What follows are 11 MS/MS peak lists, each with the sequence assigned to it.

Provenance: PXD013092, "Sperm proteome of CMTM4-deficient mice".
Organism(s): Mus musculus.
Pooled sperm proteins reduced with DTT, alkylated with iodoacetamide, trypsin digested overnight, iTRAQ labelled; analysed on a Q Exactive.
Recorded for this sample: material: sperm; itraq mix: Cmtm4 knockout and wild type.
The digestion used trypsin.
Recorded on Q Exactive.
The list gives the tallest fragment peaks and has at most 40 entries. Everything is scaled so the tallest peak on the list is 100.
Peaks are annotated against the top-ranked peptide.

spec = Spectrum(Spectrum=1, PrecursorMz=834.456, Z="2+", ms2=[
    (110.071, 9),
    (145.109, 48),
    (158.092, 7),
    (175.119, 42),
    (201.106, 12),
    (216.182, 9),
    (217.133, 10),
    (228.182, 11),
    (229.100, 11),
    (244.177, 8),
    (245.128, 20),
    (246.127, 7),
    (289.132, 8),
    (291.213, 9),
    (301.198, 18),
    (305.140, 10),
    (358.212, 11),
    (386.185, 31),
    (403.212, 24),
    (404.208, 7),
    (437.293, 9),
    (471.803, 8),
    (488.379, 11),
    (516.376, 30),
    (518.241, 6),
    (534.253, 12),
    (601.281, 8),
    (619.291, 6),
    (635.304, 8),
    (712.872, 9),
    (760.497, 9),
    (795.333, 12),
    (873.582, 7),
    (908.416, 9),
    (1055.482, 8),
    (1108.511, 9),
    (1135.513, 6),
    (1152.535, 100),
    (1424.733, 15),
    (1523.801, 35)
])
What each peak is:
  175.119 y1 +R
  403.212 y3 +PM
  534.253 y4 +M
  635.304 y5 +T
  795.333 y6 +C[+57.0215]
  908.416 y7 +I
  1055.482 y8 +F
  1152.535 y9 +P
  1424.733 y10 +K[+144.1021]
  712.872 y10++
  244.177 b1 +[+144.1021]-V
  516.376 b2 +K[+144.1021]
  760.497 b4 +PF
  873.582 b5 +I
  437.293 b5++
  158.092 y1-NH3
  289.132 y2-NH3
  386.185 y3-NH3
  1135.513 y9-NH3
  216.182 a1
  488.379 a2
  201.106 internal MP-CO
  217.133 internal PF-CO
  229.100 internal MP
  245.128 internal PF
  358.212 internal PFI
  518.241 internal PFIC[+57.0215]
  619.291 internal PFIC[+57.0215]T
  145.109 tag ion
First choice: [+144.1021]-VK[+144.1021]PFIC[+57.0215]TMPMR (99%)
Precursor neutral mass: 1666.897 Da

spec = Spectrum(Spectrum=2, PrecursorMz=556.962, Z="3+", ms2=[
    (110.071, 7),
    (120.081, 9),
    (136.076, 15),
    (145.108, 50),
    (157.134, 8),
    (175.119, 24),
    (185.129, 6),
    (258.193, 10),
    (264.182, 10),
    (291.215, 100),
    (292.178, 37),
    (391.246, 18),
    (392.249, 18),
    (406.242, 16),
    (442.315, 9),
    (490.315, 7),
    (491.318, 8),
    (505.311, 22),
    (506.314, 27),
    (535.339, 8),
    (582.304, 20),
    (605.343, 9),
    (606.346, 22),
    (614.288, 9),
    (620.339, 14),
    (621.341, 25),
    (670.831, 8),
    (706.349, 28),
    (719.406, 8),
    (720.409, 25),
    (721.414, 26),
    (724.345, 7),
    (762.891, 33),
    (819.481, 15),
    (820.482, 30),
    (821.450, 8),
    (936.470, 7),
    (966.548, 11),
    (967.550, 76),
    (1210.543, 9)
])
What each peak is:
  175.119 y1 +R
  582.304 y4 +PFY
  614.288 y10++
  670.831 y11++ +L
  706.349 y12++ +A
  258.193 b1 +[+144.1021]-L
  442.315 b3 +AL
  936.470 y7-NH3
  1210.543 y10-NH3
  120.081 immonium F
  136.076 immonium Y
  145.108 tag ion
First choice: [+144.1021]-LALGGC[+57.0215]TNRPFYR (90%)
Precursor neutral mass: 1667.864 Da

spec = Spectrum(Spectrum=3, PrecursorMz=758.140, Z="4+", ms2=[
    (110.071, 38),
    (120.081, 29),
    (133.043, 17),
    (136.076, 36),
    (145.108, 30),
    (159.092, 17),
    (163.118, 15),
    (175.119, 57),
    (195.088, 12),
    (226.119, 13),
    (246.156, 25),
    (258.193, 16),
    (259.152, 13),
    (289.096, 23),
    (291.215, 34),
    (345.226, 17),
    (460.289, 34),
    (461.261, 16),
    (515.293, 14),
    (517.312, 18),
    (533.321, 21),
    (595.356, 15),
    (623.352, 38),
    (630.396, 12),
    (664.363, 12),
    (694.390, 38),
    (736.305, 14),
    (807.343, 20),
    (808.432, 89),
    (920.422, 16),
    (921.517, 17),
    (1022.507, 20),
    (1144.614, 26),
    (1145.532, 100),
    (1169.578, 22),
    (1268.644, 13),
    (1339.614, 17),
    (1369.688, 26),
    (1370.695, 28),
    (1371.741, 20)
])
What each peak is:
  175.119 y1 +R
  736.305 y6
  807.343 y7 +A
  920.422 y8 +L
  1145.532 y10 +PQ
  1339.614 y12 +GH
  246.156 b1 +[+144.1021]-T
  460.289 b3 +TL
  623.352 b4 +Y
  694.390 b5 +A
  808.432 b6 +N
  921.517 b7 +L
  1370.695 b24++
  595.356 a4
  195.088 internal GH
  226.119 internal PQ
  289.096 internal C[+57.0215]Q
  110.071 immonium H
  133.043 immonium C(cam)
  136.076 immonium Y
  145.108 tag ion
First choice: [+144.1021]-TTLYANLAAC[+57.0215]QLLLGHPQLAAQSC[+57.0215]DR (99%)
Precursor neutral mass: 3028.531 Da

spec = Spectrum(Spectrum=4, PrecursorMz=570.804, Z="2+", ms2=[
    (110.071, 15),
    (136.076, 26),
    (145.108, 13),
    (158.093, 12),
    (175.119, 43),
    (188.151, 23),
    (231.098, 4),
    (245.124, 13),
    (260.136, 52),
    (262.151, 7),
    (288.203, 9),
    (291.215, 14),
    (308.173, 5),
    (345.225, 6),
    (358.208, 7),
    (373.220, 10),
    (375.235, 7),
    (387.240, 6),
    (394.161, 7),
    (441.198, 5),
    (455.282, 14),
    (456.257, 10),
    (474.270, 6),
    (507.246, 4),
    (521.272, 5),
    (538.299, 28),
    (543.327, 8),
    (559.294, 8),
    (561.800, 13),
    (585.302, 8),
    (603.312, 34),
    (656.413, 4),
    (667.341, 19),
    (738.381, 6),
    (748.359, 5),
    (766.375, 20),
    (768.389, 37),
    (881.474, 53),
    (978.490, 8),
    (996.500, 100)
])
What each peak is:
  175.119 y1 +R
  262.151 y2 +S
  375.235 y3 +L
  538.299 y4 +Y
  667.341 y5 +E
  768.389 y6 +T
  881.474 y7 +L
  260.136 b1 +[+144.1021]-D
  373.220 b2 +L
  474.270 b3 +T
  603.312 b4 +E
  766.375 b5 +Y
  158.093 y1-NH3
  245.124 y2-NH3
  358.208 y3-NH3
  521.272 y4-NH3
  456.257 b3-H2O
  585.302 b4-H2O
  748.359 b5-H2O
  345.225 a2
  738.381 a5
  561.800 precursor-H2O++
  231.098 internal TE
  394.161 internal TEY
  507.246 internal LTEY
  136.076 immonium Y
  145.108 tag ion
First choice: [+144.1021]-DLTEYLSR (99%)
Precursor neutral mass: 1139.593 Da

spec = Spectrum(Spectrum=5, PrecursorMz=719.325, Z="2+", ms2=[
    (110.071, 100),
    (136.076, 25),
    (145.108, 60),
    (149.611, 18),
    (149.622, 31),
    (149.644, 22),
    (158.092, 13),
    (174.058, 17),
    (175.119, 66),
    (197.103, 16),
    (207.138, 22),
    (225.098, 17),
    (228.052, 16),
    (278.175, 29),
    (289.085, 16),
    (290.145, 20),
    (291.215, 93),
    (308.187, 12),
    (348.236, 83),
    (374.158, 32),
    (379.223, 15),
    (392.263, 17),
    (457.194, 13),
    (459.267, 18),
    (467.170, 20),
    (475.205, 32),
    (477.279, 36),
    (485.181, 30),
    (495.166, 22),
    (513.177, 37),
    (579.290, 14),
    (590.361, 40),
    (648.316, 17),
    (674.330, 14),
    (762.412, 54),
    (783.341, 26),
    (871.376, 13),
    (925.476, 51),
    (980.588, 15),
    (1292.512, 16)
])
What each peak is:
  291.215 y1 +K[+144.1021]
  348.236 y2 +G
  477.279 y3 +E
  590.361 y4 +I
  762.412 y6 +GD
  925.476 y7 +Y
  174.058 b1 +[+42.0106]-M
  289.085 b2 +D
  513.177 b4 +SH
  459.267 y3-H2O
  495.166 b4-H2O
  485.181 a4
  197.103 internal SH-CO
  225.098 internal SH
  110.071 immonium H
  136.076 immonium Y
  145.108 tag ion
First choice: [+42.0106]-MDSHYGDIEGK[+144.1021] (99%)
Precursor neutral mass: 1436.635 Da

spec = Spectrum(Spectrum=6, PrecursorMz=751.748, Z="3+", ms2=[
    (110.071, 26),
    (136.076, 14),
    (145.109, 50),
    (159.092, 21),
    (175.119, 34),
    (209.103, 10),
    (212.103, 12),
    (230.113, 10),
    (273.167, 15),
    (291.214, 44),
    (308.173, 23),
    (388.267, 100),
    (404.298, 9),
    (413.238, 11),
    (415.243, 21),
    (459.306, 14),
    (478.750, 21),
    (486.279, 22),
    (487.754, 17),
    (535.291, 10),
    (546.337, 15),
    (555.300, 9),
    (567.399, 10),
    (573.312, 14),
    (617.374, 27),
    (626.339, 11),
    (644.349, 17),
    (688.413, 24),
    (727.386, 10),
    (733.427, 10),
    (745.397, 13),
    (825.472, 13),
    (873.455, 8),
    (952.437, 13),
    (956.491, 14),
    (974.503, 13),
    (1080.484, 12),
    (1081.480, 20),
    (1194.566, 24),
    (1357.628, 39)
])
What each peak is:
  291.214 y1 +K[+144.1021]
  388.267 y2 +P
  459.306 y3 +A
  546.337 y4 +S
  617.374 y5 +A
  688.413 y6 +A
  825.472 y7 +H
  413.238 y7++
  273.167 b1 +[+144.1021]-Q
  415.243 b3 +AA
  486.279 b4 +A
  573.312 b5 +S
  644.349 b6 +A
  745.397 b7 +T
  873.455 b8 +Q
  974.503 b9 +T
  555.300 b5-H2O
  626.339 b6-H2O
  727.386 b7-H2O
  956.491 b9-H2O
  209.103 internal HA
  212.103 internal TQ-H2O
  230.113 internal TQ
  110.071 immonium H
  145.109 tag ion
First choice: [+144.1021]-QAAASATQTIAAAQHAASAPK[+144.1021] (99%)
Precursor neutral mass: 2252.222 Da

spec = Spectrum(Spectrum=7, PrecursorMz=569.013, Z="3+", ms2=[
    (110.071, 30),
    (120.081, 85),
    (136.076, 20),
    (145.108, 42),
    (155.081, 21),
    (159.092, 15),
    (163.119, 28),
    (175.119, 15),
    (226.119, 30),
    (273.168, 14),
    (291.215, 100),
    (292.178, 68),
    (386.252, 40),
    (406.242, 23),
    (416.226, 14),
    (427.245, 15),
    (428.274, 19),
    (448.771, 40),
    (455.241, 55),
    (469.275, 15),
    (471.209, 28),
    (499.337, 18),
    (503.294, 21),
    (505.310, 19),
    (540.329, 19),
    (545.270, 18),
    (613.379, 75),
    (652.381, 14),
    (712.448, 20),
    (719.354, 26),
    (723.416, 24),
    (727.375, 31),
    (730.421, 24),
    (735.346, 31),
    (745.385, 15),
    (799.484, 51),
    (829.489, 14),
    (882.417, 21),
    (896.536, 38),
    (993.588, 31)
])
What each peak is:
  175.119 y1 +R
  799.484 y7
  896.536 y8 +P
  448.771 y8++
  993.588 y9 +P
  273.168 b2 +[+144.1021]-GA
  386.252 b3 +L
  499.337 b4 +I
  613.379 b5 +N
  712.448 b6 +V
  120.081 immonium F
  145.108 tag ion
First choice: [+144.1021]-GALINVPPPFLGLPR (99%)
Precursor neutral mass: 1704.017 Da

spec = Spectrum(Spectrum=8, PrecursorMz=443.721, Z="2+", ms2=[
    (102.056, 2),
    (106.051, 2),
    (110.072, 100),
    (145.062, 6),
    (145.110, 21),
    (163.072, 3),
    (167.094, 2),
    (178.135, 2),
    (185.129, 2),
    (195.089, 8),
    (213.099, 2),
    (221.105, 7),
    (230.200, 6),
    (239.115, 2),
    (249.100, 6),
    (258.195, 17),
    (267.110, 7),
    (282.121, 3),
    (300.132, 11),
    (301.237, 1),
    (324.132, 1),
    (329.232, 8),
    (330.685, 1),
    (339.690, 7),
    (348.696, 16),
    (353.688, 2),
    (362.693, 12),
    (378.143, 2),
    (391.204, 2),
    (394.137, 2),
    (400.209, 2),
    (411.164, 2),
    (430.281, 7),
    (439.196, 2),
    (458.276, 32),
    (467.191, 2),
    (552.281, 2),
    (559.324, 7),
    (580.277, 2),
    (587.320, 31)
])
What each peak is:
  106.051 y1 +S
  163.072 y2 +G
  300.132 y3 +H
  258.195 b1 +[+144.1021]-L
  329.232 b2 +A
  458.276 b3 +E
  587.320 b4 +E
  362.693 b5++ +H
  391.204 b6++ +G
  145.062 y2-H2O
  282.121 y3-H2O
  411.164 y4-H2O
  353.688 b5-H2O++
  230.200 a1
  301.237 a2
  430.281 a3
  559.324 a4
  167.094 internal HG-CO
  195.089 internal HG
  239.115 internal EH-CO
  249.100 internal EH-H2O
  267.110 internal EH
  324.132 internal EHG
  467.191 internal AEEH
  102.056 immonium E
  110.072 immonium H
  145.110 tag ion
First choice: [+144.1021]-LAEEHGS (99%)
Precursor neutral mass: 885.427 Da

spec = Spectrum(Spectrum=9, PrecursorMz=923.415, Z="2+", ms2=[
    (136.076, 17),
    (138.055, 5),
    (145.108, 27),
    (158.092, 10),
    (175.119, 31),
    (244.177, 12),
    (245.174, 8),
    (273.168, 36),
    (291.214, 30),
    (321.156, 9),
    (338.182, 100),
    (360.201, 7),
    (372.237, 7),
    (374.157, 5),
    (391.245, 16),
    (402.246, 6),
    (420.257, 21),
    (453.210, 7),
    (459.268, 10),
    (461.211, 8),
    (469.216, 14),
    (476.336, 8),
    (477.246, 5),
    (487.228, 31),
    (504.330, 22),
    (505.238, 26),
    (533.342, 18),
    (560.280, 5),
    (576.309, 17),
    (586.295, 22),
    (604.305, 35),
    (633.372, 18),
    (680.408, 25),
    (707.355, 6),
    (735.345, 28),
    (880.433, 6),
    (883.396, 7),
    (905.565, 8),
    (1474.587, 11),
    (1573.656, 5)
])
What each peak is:
  175.119 y1 +R
  338.182 y2 +Y
  453.210 y3 +D
  883.396 y7
  1474.587 y12
  1573.656 y13 +V
  273.168 b1 +[+144.1021]-Q
  372.237 b2 +V
  459.268 b3 +S
  158.092 y1-NH3
  321.156 y2-NH3
  245.174 a1
  136.076 immonium Y
  145.108 tag ion
First choice: [+144.1021]-QVSSEC[+57.0215]QGEMLDYR (99%)
Precursor neutral mass: 1844.815 Da

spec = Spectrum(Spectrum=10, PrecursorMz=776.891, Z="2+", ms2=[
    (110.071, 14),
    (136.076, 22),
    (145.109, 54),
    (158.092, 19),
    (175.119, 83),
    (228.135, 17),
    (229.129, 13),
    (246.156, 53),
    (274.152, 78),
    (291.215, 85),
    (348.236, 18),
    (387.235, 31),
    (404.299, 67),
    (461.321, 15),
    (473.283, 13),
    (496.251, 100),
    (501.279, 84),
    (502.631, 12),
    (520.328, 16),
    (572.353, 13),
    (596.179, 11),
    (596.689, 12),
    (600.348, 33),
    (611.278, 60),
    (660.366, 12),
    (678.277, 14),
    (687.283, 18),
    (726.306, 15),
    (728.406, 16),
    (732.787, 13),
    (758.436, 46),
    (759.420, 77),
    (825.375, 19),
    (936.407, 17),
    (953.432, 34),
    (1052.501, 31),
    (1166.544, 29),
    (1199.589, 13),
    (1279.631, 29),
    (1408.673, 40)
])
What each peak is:
  175.119 y1 +R
  246.156 y2 +A
  496.251 y4 +SY
  611.278 y5 +D
  726.306 y6 +D
  825.375 y7 +V
  953.432 y8 +Q
  1052.501 y9 +V
  1166.544 y10 +N
  1279.631 y11 +L
  274.152 b1 +[+144.1021]-E
  387.235 b2 +L
  501.279 b3 +N
  600.348 b4 +V
  728.406 b5 +Q
  158.092 y1-NH3
  229.129 y2-NH3
  936.407 y8-NH3
  473.283 a3
  572.353 a4
  228.135 internal LN
  136.076 immonium Y
  145.109 tag ion
First choice: [+144.1021]-ELNVQVDDSYAR (99%)
Precursor neutral mass: 1551.767 Da

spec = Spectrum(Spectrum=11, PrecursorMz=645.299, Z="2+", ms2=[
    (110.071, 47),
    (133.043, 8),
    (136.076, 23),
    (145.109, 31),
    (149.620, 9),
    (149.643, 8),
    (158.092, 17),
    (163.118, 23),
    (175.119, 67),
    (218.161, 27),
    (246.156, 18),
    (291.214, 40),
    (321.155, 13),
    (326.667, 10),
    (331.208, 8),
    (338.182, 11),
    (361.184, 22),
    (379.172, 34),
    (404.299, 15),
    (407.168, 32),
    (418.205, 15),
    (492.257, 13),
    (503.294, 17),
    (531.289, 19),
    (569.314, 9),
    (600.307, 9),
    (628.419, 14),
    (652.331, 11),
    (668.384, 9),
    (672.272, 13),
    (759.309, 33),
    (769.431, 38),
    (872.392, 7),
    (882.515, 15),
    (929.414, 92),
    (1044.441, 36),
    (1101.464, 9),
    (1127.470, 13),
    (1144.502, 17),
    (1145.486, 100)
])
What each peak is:
  175.119 y1 +R
  338.182 y2 +Y
  672.272 y5 +SC[+57.0215]S
  759.309 y6 +S
  872.392 y7 +L
  929.414 y8 +G
  1044.441 y9 +D
  246.156 b1 +[+144.1021]-T
  361.184 b2 +D
  418.205 b3 +G
  531.289 b4 +L
  158.092 y1-NH3
  321.155 y2-NH3
  600.307 b5-H2O
  218.161 a1
  503.294 a4
  133.043 immonium C(cam)
  136.076 immonium Y
  145.109 tag ion
First choice: [+144.1021]-TDGLSSC[+57.0215]SYR (99%)
Precursor neutral mass: 1288.583 Da